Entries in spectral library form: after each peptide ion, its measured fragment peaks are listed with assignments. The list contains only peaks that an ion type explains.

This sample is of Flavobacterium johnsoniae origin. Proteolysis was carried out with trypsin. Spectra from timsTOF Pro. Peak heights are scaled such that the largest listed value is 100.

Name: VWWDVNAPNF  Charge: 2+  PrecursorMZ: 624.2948
258.159; 16% a(2)
263.100; 4% y(2)-NH3
280.130; 3% y(2)
285.157; 6% internal VNA
286.154; 18% b(2)
302.113; 7% internal WD
329.145; 6% internal DVN
360.155; 17% y(3)-NH3
377.181; 100% y(3)
448.218; 18% y(4)
472.228; 6% b(3)
488.192; 24% internal WWD
515.221; 6% internal WDVN
562.259; 6% y(5)
569.250; 9% b(4)-H2O
668.309; 8% b(5)-H2O
783.343; 4% b(6)-NH3
800.373; 18% b(6)
843.415; 8% a(7)
854.380; 14% b(7)-NH3
871.407; 47% b(7)
945.410; 11% y(8)-NH3
962.434; 7% y(8)
1082.495; 8% b(9)
Posterior probability: 99%